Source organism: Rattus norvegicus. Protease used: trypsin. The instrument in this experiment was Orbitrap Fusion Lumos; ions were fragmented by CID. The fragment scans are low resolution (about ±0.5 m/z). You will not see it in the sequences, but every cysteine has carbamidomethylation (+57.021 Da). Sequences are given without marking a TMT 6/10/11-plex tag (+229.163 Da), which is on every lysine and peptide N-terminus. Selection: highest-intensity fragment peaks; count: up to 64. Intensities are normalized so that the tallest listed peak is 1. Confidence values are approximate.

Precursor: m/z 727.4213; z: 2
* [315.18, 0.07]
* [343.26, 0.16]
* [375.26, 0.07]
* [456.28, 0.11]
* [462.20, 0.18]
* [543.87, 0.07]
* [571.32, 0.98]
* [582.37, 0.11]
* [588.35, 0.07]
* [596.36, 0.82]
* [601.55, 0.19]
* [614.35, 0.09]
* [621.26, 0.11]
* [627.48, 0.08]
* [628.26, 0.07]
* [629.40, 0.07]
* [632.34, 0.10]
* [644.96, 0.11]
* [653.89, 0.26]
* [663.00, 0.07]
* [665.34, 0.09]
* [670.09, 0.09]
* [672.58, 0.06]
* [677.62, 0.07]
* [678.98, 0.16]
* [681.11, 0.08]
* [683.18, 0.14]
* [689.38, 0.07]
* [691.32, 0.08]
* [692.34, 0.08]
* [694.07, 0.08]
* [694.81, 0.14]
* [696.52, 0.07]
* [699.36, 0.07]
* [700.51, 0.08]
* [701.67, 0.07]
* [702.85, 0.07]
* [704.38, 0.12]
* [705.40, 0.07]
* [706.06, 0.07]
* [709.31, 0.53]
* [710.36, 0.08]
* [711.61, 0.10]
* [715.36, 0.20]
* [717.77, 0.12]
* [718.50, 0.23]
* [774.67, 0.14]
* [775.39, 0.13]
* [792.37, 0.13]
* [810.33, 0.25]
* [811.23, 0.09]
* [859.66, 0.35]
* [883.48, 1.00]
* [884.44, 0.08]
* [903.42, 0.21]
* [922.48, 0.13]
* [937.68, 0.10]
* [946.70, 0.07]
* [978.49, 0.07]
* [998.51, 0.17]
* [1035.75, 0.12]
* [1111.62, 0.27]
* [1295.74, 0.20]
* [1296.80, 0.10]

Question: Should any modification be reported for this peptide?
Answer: No, nothing to report.

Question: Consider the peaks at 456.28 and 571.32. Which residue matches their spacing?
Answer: Taking the difference yields 115.04, in agreement with aspartate (D), residue mass 115.03.

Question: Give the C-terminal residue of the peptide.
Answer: Residue: phenylalanine (F).

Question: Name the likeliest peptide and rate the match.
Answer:
1. LLDGFFIRPF, almost certain

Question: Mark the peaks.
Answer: a(1) = 315.18, b(1) = 343.26, b(2) = 456.28, b(3) = 571.32, b(8)^2 = 596.36, b(9)^2 = 644.96, parent-H2O^2 = 718.50, b(5) = 775.39, y(7) = 883.48, y(7)+i = 884.44, b(6) = 922.48, y(8) = 998.51, b(7) = 1035.75, y(9) = 1111.62

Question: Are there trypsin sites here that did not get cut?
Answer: No site was missed.

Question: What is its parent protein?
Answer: E3 ubiquitin-protein ligase NEDD4 (Nedd4, Q62940), residues 638 to 647; number of other genes with the same peptide: 2.

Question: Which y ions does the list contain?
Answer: y7, y8 and y9.

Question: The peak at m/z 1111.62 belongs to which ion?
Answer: It is y(9) at m/z 1111.62: the last 9 residues (LDGFFIRPF), charge 1+.